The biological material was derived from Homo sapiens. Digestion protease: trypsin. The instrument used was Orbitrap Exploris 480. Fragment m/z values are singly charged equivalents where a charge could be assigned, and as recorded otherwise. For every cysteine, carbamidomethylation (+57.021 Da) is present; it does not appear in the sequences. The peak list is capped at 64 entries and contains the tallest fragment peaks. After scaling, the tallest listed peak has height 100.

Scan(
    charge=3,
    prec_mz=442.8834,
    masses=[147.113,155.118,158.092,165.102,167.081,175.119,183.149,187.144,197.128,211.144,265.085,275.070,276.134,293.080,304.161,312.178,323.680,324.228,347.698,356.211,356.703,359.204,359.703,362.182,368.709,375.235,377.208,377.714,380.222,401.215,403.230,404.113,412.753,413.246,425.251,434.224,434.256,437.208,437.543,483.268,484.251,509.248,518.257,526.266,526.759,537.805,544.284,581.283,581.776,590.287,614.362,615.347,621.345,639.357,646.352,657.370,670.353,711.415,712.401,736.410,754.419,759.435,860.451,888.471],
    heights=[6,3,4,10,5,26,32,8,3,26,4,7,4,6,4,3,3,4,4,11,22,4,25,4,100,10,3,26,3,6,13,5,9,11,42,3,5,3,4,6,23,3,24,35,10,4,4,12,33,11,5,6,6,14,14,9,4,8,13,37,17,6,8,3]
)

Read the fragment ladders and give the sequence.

The precursor at m/z 442.8834, charge 3+, has a neutral mass of 1325.628 Da.

Series: y; read from: C-terminus; start: water plus a proton (19.018):
y1 175.119: +156.101 = R
y2 304.161: +129.042 = E
y3 403.230: +99.069 = V
y4 518.257: +115.027 = D
y5 646.352: +128.095 = K
y6 759.435: +113.083 = L/I
y7 888.471: +129.036 = E
Subtract the last y ion from the whole peptide (MH+): 438.16 = a gap of unknown composition

Putting the steps together: [gap 438.16]ELKDVER. This is not a full sequence. Read L as L or I.

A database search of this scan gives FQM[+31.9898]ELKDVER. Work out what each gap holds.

FQM[+31.9898] accounts for the 438.16 gap (calc. 438.157).
Peptide mass: 1325.629 Da (calculated).

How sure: probable
Matched peaks:
y9-NH3 2+: 581.776
y1: 175.119
y4: 518.257
y5: 646.352
y3: 403.230
y9-H2O 2+: 581.283
y9 2+: 590.287
y6: 759.435
precursor-NH3 3+ isotope: 437.543
y1-NH3: 158.092
y2: 304.161
b2: 276.134
y6 2+: 380.222
y5 2+: 323.680
precursor-NH3 3+: 437.208
y7: 888.471